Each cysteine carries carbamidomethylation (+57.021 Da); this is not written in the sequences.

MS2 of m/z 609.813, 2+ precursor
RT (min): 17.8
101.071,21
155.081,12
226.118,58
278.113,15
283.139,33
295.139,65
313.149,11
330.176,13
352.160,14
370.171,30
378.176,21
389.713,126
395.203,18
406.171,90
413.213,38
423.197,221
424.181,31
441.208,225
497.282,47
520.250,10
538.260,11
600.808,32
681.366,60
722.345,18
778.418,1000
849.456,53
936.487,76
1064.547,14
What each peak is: [(497.282, "y5"), (681.366, "y7 +PS"), (778.418, "y8 +P"), (389.713, "y8++"), (849.456, "y9 +A"), (936.487, "y10 +S"), (1064.547, "y11 +Q"), (155.081, "b2 +GP"), (283.139, "b3 +Q"), (370.171, "b4 +S"), (441.208, "b5 +A"), (538.260, "b6 +P"), (722.345, "b8 +PS"), (352.160, "b4-H2O"), (423.197, "b5-H2O"), (424.181, "b5-NH3"), (520.250, "b6-H2O"), (413.213, "a5"), (600.808, "precursor-H2O++"), (226.118, "int PQ"), (295.139, "int PQS-H2O"), (313.149, "int PQS"), (101.071, "immonium Q")]
Potential peptides: {"GPQSAPPSPPAGR": "almost certain"}
Explained intensity: 93%
Bond coverage: 6 of 12

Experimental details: Recorded for this sample: run type: standard. The fragmentation method was HCD. No biological sample was used; the peptides were synthesised.